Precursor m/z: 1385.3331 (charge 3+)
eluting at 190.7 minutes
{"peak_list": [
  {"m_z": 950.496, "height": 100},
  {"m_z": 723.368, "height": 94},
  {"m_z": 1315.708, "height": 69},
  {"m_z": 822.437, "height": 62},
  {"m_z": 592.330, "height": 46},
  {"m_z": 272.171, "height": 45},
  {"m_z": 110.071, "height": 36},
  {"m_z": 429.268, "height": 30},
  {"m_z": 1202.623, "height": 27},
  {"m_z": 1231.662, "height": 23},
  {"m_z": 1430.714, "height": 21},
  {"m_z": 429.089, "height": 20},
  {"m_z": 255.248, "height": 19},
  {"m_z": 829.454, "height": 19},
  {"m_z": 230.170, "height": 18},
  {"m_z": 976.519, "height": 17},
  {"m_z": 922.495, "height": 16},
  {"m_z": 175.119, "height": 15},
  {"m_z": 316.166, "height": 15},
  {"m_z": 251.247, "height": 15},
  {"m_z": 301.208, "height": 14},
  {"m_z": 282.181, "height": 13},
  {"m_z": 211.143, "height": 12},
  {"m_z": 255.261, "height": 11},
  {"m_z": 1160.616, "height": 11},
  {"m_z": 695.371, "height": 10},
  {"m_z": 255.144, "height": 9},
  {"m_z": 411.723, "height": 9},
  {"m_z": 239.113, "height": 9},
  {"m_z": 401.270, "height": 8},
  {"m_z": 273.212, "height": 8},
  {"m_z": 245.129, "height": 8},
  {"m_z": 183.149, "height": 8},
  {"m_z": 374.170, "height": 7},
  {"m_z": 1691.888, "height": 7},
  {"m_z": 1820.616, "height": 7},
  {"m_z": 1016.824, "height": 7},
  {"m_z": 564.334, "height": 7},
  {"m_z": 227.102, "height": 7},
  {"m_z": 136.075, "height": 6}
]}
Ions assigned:
y1	175.119
y2	272.171
y7	829.454
y8	976.519
y10	1202.623
y11	1315.708
y12	1430.714
b1	301.208
b2	429.268
b3	592.330
b4	723.368
b5	822.437
b6	950.496
b8	1160.616
b9	1231.662
y2-NH3	255.144
a1	273.212
a2	401.270
a3	564.334
a4	695.371
a6	922.495
internal-PL-CO	183.149
internal-PL	211.143
internal-PE	227.102
internal-HT	239.113
internal-FP	245.129
internal-PLA	282.181
internal-PFA	316.166
internal-PEF	374.170
Imm-H	110.071
Imm-Y	136.075
whole tag	230.170
Proposed sequence: (tmt)-AQYMVQPLAYHTPDC(cam)NC(cam)QGFIDLPEFPFALEPR
Confidence: 0.90
Modifications: a TMT 6/10/11-plex tag on the N-terminus, carbamidomethylation on C15 and carbamidomethylation on C17
Calculated mass: 4152.9739 Da
Mass error: +0.9 ppm
Intensity explained: 89%
Bond coverage: 15 of 32
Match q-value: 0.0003

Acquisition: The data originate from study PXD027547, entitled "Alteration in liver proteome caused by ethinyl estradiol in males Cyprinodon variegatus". Source organism: Cyprinodon variegatus. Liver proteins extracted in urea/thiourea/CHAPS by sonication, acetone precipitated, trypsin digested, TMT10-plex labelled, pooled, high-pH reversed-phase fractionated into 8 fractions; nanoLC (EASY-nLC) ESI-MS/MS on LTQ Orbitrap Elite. The proteins had been digested by trypsin. Spectrometer: LTQ Orbitrap Elite.